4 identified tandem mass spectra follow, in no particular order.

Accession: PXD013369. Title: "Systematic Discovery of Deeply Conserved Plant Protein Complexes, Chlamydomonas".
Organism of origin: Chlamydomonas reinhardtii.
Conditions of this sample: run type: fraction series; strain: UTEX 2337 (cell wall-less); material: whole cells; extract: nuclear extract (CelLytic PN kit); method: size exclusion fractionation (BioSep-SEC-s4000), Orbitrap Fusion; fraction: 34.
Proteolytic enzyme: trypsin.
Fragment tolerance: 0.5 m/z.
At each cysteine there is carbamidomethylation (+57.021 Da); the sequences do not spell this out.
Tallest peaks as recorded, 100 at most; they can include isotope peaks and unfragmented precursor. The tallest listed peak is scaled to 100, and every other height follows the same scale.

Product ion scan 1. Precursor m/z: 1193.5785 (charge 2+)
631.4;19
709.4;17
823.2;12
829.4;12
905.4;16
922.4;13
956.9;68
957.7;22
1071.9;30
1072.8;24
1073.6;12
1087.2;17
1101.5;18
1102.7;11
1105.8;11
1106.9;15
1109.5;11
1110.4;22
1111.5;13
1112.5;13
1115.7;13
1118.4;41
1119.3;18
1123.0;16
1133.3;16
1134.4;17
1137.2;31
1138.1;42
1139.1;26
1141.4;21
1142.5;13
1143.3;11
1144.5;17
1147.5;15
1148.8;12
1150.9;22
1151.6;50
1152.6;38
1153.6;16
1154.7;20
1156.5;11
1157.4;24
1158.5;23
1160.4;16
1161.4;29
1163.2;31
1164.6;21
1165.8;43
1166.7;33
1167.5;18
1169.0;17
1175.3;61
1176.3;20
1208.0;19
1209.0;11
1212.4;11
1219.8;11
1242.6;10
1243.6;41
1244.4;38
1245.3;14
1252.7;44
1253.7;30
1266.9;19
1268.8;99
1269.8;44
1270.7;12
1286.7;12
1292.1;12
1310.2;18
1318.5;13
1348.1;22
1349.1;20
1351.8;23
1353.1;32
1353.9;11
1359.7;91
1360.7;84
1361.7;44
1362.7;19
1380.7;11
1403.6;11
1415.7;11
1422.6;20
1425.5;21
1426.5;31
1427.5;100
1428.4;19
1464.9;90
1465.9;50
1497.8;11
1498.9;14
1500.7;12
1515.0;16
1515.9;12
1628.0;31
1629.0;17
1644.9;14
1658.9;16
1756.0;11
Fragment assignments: [(631.4, "y5+"), (905.4, "b8-NH3+"), (922.4, "b8+"), (1087.2, "y19++"), (1101.5, "b10-NH3+"), (1102.7, "b10-NH3+ isotope"), (1118.4, "b10+"), (1119.3, "b10+ isotope"), (1154.7, "y10-NH3+"), (1268.8, "y11+"), (1269.8, "y11+ isotope"), (1464.9, "y13+"), (1465.9, "y13+ isotope"), (1628.0, "y14+"), (1629.0, "y14+ isotope"), (1756.0, "b16+")]
Shortlist:
#1 VNGDNQMYPVPVNDLVGWNVR | strong, 90%
Formula: C105H160N30O32S | Calculated monoisotopic mass: 2385.1536 Da | Organism: Chlamydomonas reinhardtii | Neutral mass: 2385.142 Da | Order not shown by the fragments: V1-N2, G3-M7, P9-V10, P11-V16, G17-R21

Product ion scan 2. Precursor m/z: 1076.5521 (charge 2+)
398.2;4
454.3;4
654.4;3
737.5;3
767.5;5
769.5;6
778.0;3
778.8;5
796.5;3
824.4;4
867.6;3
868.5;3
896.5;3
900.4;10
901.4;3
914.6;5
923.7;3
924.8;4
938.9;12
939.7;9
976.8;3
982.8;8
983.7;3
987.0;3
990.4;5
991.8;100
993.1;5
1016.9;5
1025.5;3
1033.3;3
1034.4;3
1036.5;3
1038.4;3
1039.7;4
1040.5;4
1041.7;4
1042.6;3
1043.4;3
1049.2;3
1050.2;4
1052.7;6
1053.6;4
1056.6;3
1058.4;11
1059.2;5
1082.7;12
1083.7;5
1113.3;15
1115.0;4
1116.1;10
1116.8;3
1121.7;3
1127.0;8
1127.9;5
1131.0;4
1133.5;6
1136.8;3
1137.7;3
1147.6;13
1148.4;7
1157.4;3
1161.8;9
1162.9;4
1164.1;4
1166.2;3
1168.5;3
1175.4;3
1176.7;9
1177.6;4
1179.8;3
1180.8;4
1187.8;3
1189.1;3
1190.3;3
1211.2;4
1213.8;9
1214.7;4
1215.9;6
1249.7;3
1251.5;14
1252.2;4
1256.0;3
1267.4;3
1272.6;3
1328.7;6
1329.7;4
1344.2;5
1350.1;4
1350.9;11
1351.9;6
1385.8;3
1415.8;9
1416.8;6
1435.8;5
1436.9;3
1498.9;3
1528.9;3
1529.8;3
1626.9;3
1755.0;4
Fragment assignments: [(654.4, "y6+"), (737.5, "b7+"), (767.5, "y7+"), (796.5, "a8+"), (914.6, "y8+"), (982.8, "y18-H2O++"), (991.8, "y18++"), (1052.7, "b10-H2O+"), (1082.7, "y10+"), (1083.7, "y10+ isotope"), (1213.8, "y11+"), (1214.7, "y11+ isotope"), (1328.7, "y12+"), (1329.7, "y12+ isotope"), (1385.8, "b13+"), (1415.8, "y13+"), (1416.8, "y13+ isotope"), (1498.9, "b14+"), (1528.9, "y14+"), (1529.8, "y14+ isotope"), (1755.0, "b16+")]
Shortlist:
#1 AVPQLDLSDMPAFLQQPGPK | very strong, 99%
Formula: C97H154N24O29S | Calculated monoisotopic mass: 2151.1034 Da | Organism: Chlamydomonas reinhardtii | Neutral mass: 2151.090 Da | Order not shown by the fragments: A1-V2, P3-D6, P11-A12, P17-K20

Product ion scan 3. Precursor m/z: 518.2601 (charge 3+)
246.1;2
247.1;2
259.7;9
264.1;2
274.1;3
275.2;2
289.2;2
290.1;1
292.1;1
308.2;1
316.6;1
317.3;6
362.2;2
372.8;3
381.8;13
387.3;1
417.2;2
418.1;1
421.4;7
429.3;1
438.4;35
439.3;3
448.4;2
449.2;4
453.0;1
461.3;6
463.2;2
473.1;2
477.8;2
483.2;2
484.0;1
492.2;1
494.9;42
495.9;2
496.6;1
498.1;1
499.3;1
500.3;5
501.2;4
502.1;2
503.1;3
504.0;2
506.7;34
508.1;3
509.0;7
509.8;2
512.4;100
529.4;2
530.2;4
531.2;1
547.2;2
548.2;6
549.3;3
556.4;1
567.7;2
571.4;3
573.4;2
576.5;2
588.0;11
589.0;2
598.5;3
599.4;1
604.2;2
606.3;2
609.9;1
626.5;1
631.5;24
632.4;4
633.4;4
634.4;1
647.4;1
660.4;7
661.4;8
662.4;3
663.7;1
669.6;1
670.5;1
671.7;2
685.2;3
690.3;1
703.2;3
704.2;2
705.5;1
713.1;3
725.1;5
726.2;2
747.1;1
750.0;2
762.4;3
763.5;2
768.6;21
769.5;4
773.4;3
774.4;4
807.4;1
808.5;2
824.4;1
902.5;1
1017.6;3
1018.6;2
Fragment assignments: [(259.7, "y4++"), (274.1, "b2-H2O+"), (381.8, "y6++"), (417.2, "y3+"), (438.4, "y7++"), (494.9, "y8++"), (500.3, "y4-H2O+"), (512.4, "p-H2O+++"), (548.2, "b4-NH3+"), (588.0, "y9++"), (631.5, "y10++"), (633.4, "y5+"), (634.4, "y5+ isotope"), (661.4, "b5-NH3+"), (662.4, "b5-NH3+ isotope"), (762.4, "y6+"), (763.5, "y6+ isotope")]
Shortlist:
#1 QYSWLLEDTKNR | very strong, 99%
Formula: C69H105N19O22 | Calculated monoisotopic mass: 1551.7682 Da | Organism: Chlamydomonas reinhardtii | Neutral mass: 1551.758 Da | Order not shown by the fragments: Q1-Y2, K10-R12

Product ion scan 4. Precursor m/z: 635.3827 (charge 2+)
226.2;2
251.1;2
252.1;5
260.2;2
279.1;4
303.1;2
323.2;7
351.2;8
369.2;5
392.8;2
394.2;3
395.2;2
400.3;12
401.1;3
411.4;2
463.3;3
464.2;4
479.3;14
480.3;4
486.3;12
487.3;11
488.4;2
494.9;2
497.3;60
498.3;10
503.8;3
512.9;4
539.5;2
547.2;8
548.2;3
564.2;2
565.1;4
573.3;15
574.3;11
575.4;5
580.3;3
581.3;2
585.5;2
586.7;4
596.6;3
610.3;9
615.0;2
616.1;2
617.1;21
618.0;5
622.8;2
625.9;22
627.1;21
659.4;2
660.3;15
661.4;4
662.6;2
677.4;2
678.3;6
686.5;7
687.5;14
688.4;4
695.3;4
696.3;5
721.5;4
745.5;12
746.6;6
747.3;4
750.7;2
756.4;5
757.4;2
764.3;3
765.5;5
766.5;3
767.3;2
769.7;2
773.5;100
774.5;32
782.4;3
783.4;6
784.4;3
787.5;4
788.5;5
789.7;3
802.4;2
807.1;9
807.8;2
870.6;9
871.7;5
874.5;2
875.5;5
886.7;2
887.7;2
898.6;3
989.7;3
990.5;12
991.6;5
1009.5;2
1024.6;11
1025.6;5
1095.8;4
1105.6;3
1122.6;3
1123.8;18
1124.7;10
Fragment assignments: [(400.3, "y4+"), (401.1, "y4+ isotope"), (479.3, "y5-H2O+"), (497.3, "y5+"), (498.3, "y5+ isotope"), (610.3, "y6+"), (660.3, "b5+"), (661.4, "b5+ isotope"), (745.5, "a6+"), (773.5, "b6+"), (774.5, "b6+ isotope"), (870.6, "b7+"), (871.7, "b7+ isotope"), (1024.6, "b9+"), (1025.6, "b9+ isotope"), (1123.8, "b10+"), (1124.7, "b10+ isotope")]
Shortlist:
#1 RNIYILPPGVK | very strong, 99%
Formula: C60H100N16O14 | Calculated monoisotopic mass: 1268.7605 Da | Neutral mass: 1268.751 Da | Order not shown by the fragments: R1-I5, P8-G9